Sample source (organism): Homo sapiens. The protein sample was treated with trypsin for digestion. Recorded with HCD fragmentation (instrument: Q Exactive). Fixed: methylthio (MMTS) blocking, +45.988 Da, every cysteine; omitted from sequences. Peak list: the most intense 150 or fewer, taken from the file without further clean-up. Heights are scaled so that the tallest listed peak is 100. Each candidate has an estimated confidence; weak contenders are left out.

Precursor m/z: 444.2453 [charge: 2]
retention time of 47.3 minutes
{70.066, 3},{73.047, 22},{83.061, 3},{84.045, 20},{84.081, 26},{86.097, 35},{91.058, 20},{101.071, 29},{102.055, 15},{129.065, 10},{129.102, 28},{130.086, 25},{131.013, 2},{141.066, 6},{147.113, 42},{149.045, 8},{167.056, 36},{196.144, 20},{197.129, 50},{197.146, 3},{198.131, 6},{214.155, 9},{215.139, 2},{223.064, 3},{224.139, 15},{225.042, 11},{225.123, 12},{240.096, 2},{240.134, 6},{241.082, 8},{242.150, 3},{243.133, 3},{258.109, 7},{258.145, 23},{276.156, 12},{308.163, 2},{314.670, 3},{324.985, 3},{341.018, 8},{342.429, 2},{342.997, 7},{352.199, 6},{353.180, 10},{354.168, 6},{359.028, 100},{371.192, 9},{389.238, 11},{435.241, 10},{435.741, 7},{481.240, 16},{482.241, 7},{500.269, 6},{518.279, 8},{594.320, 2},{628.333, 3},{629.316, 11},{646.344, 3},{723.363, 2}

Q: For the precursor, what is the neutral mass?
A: First m/z − 1.00728, then × 2: 886.476 Da.

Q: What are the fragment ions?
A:
- y1+ +K, 147.113
- y2+ +E, 276.156
- y3+ +L, 389.238
- y4+ +E, 518.279
- y5+ +Q, 646.344
- b2+ +QL, 242.150
- y1-H2O+, 129.102
- y1-NH3+, 130.086
- y2-H2O+, 258.145
- y4-H2O+, 500.269
- y5-H2O+, 628.333
- y5-NH3+, 629.316
- y5-H2O++, 314.670
- b2-H2O+, 224.139
- b2-NH3+, 225.123
- b3-H2O+, 352.199
- b3-NH3+, 353.180
- b4-H2O+, 481.240
- b5-H2O+, 594.320
- b6-H2O+, 723.363
- a1+, 101.071
- a2+, 214.155
- p-H2O++, 435.241
- int LQE, 371.192
- Imm-E-H2O, 84.045
- Imm-K-NH3, 84.081
- Imm-L/I, 86.097
- Imm-E, 102.055
- p-H2O++ isotope, 435.741
- b4-H2O+ isotope, 482.241

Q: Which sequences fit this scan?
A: QLQELEK (high, 99%)